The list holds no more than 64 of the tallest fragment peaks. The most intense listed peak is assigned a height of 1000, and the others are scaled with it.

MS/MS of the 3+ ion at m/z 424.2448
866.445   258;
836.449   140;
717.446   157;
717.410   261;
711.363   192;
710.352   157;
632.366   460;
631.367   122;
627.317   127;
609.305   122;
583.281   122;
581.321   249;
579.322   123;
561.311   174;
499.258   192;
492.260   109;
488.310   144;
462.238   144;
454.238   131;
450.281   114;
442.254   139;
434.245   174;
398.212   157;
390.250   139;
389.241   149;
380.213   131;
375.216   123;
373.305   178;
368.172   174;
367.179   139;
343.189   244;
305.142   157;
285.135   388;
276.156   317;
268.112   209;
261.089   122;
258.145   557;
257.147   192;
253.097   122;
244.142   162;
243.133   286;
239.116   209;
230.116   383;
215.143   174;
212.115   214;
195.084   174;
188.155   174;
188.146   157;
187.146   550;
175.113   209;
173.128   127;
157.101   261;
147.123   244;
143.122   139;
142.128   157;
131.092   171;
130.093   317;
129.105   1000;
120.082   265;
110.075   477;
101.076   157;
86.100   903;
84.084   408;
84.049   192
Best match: GVIFHTQIVEK (confidence 0.90)
Elemental formula: C59H95N15O16
Precursor error: +3.5 ppm
Intensity explained: 19%
Source protein: Bifunctional protein GlmU (glmU, O25393)
Species: Helicobacter pylori
Interpreted peaks: 129.105 = a2, 258.145 = y2-18, 276.156 = y2, 120.082 = immonium F, 717.410 = y6, 488.310 = y4, 836.449 = y7-18, 492.260 = y8-18^2+

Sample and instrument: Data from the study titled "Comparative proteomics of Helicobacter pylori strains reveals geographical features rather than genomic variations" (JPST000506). The digesting enzyme was trypsin.